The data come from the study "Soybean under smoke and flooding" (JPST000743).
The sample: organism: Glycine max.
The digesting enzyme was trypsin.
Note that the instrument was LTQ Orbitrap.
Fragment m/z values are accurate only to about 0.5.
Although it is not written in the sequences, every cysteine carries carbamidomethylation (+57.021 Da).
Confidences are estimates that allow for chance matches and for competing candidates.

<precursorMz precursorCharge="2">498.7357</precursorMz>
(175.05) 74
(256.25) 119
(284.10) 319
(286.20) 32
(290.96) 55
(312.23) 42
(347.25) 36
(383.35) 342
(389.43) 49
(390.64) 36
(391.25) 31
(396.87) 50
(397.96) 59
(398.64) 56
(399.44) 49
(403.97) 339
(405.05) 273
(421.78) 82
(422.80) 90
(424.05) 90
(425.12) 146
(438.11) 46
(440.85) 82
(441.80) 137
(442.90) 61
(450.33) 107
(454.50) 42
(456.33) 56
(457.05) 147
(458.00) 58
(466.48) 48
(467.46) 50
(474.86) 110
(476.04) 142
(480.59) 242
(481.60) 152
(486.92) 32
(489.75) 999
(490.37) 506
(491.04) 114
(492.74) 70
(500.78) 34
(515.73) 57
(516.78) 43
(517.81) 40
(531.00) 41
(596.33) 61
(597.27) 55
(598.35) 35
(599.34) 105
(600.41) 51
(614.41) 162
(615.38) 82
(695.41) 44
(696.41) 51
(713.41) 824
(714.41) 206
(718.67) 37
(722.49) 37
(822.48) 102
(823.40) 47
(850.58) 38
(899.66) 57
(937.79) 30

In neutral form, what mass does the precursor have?
The m/z less the proton mass (1.00728), all multiplied by 2, is 995.457 Da.

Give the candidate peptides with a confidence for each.
PWNTDAHR, firm

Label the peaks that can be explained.
- 489.75: p-18^2+
- 713.41: y6
- 383.35: y3
- 284.10: b2
- 714.41: y6 isotope
- 614.41: b5
- 256.25: a2
- 450.33: y7^2+
- 599.34: y5
- 822.48: b7
- 615.38: b5 isotope
- 596.33: b5-18
- 600.41: y5 isotope
- 696.41: y6-17
- 823.40: b7 isotope
- 695.41: y6-18
- 312.23: y2

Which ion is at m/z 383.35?
mz=383.35; ion=y3; description=the last 3 residues (AHR), charge 1+

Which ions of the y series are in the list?
y2, y3, y5, y6 and y7.

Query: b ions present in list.
b2, b5 and b7.

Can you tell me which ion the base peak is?
At m/z 489.75: p-18^2+, corresponding to the whole peptide after loss of water.